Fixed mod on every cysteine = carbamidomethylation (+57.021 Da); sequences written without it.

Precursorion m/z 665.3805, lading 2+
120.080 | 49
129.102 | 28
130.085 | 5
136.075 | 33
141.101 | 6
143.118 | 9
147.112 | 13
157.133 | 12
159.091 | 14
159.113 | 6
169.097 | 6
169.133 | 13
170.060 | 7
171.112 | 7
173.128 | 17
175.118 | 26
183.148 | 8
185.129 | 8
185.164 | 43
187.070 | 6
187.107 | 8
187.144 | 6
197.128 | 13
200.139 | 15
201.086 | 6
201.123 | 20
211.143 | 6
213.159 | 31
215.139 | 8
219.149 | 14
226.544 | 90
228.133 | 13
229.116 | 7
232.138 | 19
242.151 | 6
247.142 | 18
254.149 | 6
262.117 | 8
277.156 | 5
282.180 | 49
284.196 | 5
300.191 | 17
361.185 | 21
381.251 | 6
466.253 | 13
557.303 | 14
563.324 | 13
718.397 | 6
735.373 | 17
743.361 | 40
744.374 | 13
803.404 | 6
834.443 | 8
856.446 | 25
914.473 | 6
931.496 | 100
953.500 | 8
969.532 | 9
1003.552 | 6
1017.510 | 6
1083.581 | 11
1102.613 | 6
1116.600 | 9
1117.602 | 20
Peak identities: 175.12 [y1]; 232.14 [y2]; 563.32 [y5]; 735.37 [y7]; 834.44 [y8]; 931.50 [y9]; 466.25 [y9^2+]; 1117.60 [y11]; 213.16 [b2]; 300.19 [b3]; 914.47 [y9-NH3]; 282.18 [b3-H2O]; 381.25 [b4-H2O]; 185.16 [a2]; 254.15 [internal PVG]; 120.08 [Imm-F]
Candidate: VLSVPVGDAFLGR
Estimated probability: 99%
PTMs: none | Elemental formula: C61H100N16O17 | Explained intensity: 40% | Bond coverage: 8 of 12 | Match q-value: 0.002 | Observed mass: 1328.746 Da | Cleavage: one end was not made by the enzyme | Order taken from the database: V1-L2, G7-D8, A9-L11

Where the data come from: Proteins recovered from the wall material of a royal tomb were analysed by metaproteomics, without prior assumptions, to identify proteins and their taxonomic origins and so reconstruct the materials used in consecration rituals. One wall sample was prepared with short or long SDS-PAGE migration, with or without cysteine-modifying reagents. The sample: material: tomb wall material. Digestion: trypsin. Instrument used: Orbitrap Exploris 480.